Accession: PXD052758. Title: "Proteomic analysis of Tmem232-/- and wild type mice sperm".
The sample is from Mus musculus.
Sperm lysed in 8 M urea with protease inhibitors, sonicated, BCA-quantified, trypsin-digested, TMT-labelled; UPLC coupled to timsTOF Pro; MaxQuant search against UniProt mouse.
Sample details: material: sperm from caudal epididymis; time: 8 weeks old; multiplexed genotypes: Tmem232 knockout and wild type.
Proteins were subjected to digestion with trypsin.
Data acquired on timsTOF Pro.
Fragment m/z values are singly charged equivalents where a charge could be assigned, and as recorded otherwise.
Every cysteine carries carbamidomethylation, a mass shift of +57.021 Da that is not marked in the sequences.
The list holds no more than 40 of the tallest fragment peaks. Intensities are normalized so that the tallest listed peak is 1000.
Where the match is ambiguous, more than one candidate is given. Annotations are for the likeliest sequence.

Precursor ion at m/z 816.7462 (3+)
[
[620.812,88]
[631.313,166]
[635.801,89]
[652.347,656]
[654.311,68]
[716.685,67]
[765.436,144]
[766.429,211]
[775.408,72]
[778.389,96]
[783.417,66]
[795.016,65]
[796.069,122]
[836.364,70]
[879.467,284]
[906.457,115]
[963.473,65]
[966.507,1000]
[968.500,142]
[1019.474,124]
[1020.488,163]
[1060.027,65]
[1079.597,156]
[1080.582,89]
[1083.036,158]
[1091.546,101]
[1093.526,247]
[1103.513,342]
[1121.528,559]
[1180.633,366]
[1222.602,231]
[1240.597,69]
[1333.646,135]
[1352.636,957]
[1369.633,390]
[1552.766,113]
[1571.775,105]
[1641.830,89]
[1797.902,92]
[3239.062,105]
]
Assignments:
- y6, 652.347
- y7, 765.436
- y8, 879.467
- y9, 966.507
- y10, 1079.597
- y11, 1180.633
- b5, 631.313
- b6, 778.389
- b7, 906.457
- b8, 963.473
- b9, 1020.488
- b10, 1121.528
- b12, 1369.633
- b10-H2O, 1103.513
- b12-NH3, 1352.636
- b14-NH3, 1552.766
Peptide call: [Delta:H(2)C(2)]-LQPHEFQGGTFTISNLGMFGIK - 70%
Precursor neutral mass: 2447.217 Da